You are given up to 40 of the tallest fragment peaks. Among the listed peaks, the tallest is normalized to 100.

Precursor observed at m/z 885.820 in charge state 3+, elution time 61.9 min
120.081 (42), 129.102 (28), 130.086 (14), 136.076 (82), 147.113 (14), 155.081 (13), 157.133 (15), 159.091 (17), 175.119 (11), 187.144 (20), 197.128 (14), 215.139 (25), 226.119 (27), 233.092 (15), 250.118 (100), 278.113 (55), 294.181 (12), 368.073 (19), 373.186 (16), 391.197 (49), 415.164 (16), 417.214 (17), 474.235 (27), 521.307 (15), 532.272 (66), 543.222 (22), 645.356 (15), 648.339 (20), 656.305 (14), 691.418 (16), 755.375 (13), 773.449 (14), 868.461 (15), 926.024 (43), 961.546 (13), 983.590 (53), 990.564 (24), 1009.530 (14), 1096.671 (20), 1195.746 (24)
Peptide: NYLTLEAPGMEQIVLPIKLPSSNK
P(correct): 90%
Runners-up: none
Elemental formula: C120H199N29O36S
Bonds covered: 11 of 23
Protein match: Mitochondrial amidoxime reducing component 2 (Mtarc2, Q922Q1)
Species: Mus musculus
Precursor neutral mass: 2654.438 Da
Assigned peaks:
* 250.118 = a2
* 136.076 = imm Y
* 532.272 = y5
* 278.113 = b2
* 983.590 = y9
* 391.197 = b3
* 926.024 = y17++
* 129.102 = y1-H2O
* 226.119 = internal APG
* 474.235 = b4-H2O
* 215.139 = internal LT
* 1195.746 = y11
* 543.222 = internal PGMEQ
* 187.144 = internal LT-CO
* 1096.671 = y10
* 417.214 = y4-H2O
* 415.164 = internal PGME
* 373.186 = b3-H2O
* 645.356 = y6
* 130.086 = y1-NH3
* 147.113 = y1
* 656.305 = internal PGMEQI
* 197.128 = internal LT-H2O
* 773.449 = y7
* 961.546 = y18++
* 155.081 = internal PG

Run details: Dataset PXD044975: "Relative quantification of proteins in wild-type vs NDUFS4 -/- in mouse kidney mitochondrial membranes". The sample was obtained from Mus musculus. Conditions of this sample: material: kidney mitochondrial membranes; genotype: wild type; health: healthy; time: age 4-5 weeks. Proteolytic enzyme: trypsin. Acquisition: HCD on Q Exactive HF.